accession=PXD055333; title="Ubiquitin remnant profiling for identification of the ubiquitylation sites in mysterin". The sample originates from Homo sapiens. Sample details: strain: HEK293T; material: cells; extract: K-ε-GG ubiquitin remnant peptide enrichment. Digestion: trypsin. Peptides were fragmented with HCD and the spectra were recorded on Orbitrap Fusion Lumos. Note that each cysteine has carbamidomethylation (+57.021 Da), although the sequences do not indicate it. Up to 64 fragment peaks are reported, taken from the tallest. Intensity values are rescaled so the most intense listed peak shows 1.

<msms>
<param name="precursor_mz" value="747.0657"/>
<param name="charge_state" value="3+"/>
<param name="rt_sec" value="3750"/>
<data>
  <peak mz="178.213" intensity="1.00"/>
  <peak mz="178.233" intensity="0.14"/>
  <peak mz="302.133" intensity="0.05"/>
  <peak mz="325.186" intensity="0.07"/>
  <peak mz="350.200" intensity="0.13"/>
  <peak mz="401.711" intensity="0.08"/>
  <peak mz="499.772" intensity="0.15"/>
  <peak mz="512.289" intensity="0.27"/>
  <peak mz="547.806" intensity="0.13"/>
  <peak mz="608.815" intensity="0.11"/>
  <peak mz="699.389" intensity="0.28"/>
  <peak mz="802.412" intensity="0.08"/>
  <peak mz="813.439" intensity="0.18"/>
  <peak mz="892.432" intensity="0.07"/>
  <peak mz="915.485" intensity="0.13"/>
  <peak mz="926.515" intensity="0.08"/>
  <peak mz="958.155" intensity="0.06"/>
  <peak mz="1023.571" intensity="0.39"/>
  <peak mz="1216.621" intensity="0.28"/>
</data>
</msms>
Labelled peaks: 699.39: y(5) | 350.20: y(5)++ | 813.44: y(6) +N | 926.52: y(7) +L | 1023.57: y(8) +P | 512.29: y(8)++ | 547.81: y(9)++ +A | 802.41: b(7) | 401.71: b(7)++ | 915.49: b(8) +L | 1216.62: b(11) +TEA | 608.82: b(11)++ | 499.77: b(9)-H2O++ | 302.13: internal TEA | 325.19: internal PLN
Suggested sequence: PEEHPVLLTEAPLNPK[GG]ANR (90%)
Formula: C98H159N29O31 | Calculated mass: 2238.1757 Da | Precursor error: -0.2 ppm | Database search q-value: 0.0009 | Measured neutral mass: 2238.175 Da